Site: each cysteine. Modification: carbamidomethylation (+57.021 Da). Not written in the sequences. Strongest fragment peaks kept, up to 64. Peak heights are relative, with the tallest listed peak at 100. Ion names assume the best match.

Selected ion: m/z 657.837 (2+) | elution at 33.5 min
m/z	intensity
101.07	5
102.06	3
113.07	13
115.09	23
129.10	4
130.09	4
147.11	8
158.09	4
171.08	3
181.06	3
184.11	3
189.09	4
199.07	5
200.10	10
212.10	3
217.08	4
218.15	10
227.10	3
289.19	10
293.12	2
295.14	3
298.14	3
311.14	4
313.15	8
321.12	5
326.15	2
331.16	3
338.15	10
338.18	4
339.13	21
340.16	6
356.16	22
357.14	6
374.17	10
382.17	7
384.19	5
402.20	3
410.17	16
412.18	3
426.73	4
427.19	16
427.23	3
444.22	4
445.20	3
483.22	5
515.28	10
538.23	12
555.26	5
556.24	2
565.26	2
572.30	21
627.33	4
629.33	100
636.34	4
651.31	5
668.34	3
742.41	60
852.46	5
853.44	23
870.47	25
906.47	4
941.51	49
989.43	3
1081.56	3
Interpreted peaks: y1 at 147.11, y2 at 218.15, y3 at 289.19, y5 at 515.28, y6 at 572.30, y7 at 629.33, y8 at 742.41, y9 at 870.47, y10 at 941.51, b2 at 217.08, b3 at 374.17, b4 at 445.20, y1-H2O at 129.10, y1-NH3 at 130.09, y9-H2O at 852.46, y9-NH3 at 853.44, y9-H2O++ at 426.73, y11-NH3 at 1081.56, b2-H2O at 199.07, b3-H2O at 356.16, b3-NH3 at 357.14, b4-H2O at 427.19, b5-H2O at 555.26, b5-NH3 at 556.24, b6-H2O at 668.34, a1 at 102.06, a2 at 189.09, internal AQ at 200.10, internal GGP at 212.10, internal PE at 227.10, internal PEA at 298.14, internal SR[Deamidated]AQ at 444.22, Imm-Q at 101.07
Putative IDs: {"ESR[Deamidated]AQLGGPEAAK": "almost certain, 99%"}
Elemental formula: C54H91N17O21
Explained intensity: 70%
Cleavages seen: 10 of 12
Protein match: Heat shock protein beta-1 (HSPB1, P04792)
Organism: Homo sapiens

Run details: The biological material was derived from Homo sapiens. Experimental condition: material: saliva; clinical group: healthy; fraction: 2. Fragmentation was carried out by HCD.